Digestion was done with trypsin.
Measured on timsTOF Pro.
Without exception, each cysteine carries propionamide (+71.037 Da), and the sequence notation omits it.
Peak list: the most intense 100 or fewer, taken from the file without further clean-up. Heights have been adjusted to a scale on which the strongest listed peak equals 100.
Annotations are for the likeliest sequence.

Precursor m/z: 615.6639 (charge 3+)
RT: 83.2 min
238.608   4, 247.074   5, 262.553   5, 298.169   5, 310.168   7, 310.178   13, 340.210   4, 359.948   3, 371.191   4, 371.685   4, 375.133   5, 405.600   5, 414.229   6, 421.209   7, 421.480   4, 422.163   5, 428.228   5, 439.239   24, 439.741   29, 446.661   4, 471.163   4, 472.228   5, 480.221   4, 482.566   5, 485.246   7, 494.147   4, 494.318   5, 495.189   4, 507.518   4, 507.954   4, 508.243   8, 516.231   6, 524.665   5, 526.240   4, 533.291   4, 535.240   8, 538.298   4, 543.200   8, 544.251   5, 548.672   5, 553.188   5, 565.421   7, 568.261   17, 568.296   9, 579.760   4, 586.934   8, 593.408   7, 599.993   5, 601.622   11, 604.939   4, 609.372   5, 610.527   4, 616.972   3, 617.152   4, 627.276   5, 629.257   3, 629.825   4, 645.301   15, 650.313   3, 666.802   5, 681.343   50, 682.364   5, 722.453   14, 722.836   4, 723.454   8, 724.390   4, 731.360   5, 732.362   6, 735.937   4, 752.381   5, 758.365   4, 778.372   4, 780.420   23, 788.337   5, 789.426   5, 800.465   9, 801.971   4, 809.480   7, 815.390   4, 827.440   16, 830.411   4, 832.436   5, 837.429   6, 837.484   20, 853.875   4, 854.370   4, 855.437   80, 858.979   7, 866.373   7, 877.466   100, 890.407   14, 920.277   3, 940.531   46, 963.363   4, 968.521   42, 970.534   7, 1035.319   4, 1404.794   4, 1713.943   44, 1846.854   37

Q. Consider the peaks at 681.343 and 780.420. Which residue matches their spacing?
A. The separation is 99.077, consistent with valine (V) at residue mass 99.068.

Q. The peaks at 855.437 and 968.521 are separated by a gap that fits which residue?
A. That is a gap of 113.084, so it matches leucine or isoleucine (L/I) (residue mass 113.084).

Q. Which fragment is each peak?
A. 310.178 [y2 +YK], 568.261 [y4 +EE], 681.343 [y5 +L], 780.420 [y6 +V], 877.466 [y7 +P], 439.239 [y7²⁺], 1713.943 [y14], 247.074 [b2 +MD], 645.301 [b5 +ELR], 371.685 [b6²⁺ +P], 855.437 [b7 +L], 428.228 [b7²⁺], 968.521 [b8 +I], 533.291 [b9²⁺ +P], 421.209 [y3-H2O], 837.429 [b7-H2O], 827.440 [a7], 940.531 [a8], 535.240 [int. LEEY], 568.296 [int. PVLEE], 731.360 [int. PVLEEY]

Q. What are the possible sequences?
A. MDELRPLIPVLEEYK (0.99)

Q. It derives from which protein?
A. Noelin (OLFM1, Q99784), residues 158 to 172.

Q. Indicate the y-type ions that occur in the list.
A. y2, y4, y5, y6, y7 and y14.

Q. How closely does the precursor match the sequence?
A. The m/z should be 615.6657 in theory, so the error is -3.0 ppm.